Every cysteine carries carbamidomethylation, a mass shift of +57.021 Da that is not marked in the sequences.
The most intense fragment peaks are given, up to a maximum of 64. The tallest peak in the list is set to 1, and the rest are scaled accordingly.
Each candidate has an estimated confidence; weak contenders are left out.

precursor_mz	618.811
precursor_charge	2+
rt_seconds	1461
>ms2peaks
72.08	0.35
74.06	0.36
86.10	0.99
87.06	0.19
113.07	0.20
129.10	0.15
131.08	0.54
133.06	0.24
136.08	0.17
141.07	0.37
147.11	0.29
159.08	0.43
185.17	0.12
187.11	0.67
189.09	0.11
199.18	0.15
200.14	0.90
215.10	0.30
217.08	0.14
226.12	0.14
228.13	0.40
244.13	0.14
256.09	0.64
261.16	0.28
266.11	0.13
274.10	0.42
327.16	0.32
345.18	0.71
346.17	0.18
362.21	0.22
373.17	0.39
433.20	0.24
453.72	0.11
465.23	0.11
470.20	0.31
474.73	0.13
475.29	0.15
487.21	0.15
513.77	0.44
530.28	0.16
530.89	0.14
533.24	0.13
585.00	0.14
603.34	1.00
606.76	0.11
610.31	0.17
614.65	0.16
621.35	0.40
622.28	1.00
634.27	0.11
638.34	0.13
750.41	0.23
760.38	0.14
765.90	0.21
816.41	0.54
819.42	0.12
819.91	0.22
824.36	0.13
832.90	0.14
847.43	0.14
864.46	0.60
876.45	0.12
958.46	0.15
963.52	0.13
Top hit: GTDVNFGALTNK
Conf.: secure, 99%
Chemical formula: C53H85N15O19; Calculated mass: 1235.6146 Da; Species: Pseudomonas taiwanensis; Residues the ladder does not order: G1-T2, G7-A8
Marked peaks: {"imm(V)": 72.08, "imm(T)": 74.06, "imm(L/I)": 86.10, "imm(N)": 87.06, "y1-18": 129.10, "a2": 131.08, "b2-18": 141.07, "y1": 147.11, "b2": 159.08, "int(DV-28)": 187.11, "int(TD-28)": 189.09, "int(DV)": 215.10, "int(TD)": 217.08, "y2-17": 244.13, "b3-18": 256.09, "y2": 261.16, "b3": 274.10, "y3-17": 345.18, "y3": 362.21, "b4": 373.17, "y4": 475.29, "b5": 487.21, "y6": 603.34, "prec-17^2+": 610.31, "b6": 634.27, "y7": 750.41, "y8-17": 847.43, "y8": 864.46, "b10-18": 958.46, "y9": 963.52}

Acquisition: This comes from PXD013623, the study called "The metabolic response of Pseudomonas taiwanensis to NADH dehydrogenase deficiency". Sample from Pseudomonas taiwanensis. Conditions of this sample: strain: VLB120; material: cells. Enzymatic digestion was performed using trypsin. Analysis was carried out on 6550 iFunnel Q-TOF LC/MS.